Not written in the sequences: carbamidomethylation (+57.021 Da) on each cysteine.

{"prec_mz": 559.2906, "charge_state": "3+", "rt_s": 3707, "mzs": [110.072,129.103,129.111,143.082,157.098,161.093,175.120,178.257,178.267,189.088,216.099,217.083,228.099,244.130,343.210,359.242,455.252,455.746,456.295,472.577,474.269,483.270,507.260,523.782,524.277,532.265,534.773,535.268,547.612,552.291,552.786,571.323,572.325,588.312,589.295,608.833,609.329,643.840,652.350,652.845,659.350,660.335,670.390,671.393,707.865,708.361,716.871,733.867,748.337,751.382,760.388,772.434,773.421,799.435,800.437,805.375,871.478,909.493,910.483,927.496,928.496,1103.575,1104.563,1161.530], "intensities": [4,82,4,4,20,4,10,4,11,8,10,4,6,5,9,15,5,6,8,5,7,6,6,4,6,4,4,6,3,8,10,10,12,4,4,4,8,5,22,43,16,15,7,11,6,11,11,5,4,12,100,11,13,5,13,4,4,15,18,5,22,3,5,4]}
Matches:
- GVSQSLGHHIAN[Deamidated]DAIR - 85%
- GVSQ[Deamidated]SLGHHIANDAIR - 5%
Too few site-determining ions to place the modification firmly.
Modifications: deamidation on N12 | Formula: C70H114N24O24 | Monoisotopic mass: 1674.8438 Da | Share of listed intensity explained: 60% | Order taken from the database: G1-V2, A14-I15
Fragment assignments (best match):
760.388 → y14++
129.103 → a2
652.845 → y12++
157.098 → b2
910.483 → y8
660.335 → y6
359.242 → y3
773.421 → y7
751.382 → b15++
708.361 → y13-NH3++
716.871 → y13++
552.786 → y10++
216.099 → int SQ
175.120 → y1
609.329 → y11++
474.269 → y4
507.260 → y14+++
455.746 → y8++
707.865 → y13-H2O++
524.277 → y9++
1104.563 → y10
244.130 → b3
643.840 → y12-H2O++
589.295 → y5
110.072 → Imm-H

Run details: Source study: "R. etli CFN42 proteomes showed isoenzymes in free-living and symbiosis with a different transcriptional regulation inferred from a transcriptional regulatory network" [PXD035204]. Source organism: Rhizobium etli CFN 42. Sample details: strain: CFN42; material: bacteroids from root nodules; setting: symbiosis with Phaseolus vulgaris; time: 18 days post-inoculation. Digestion was done with trypsin. Run on LTQ, fragmented with HCD.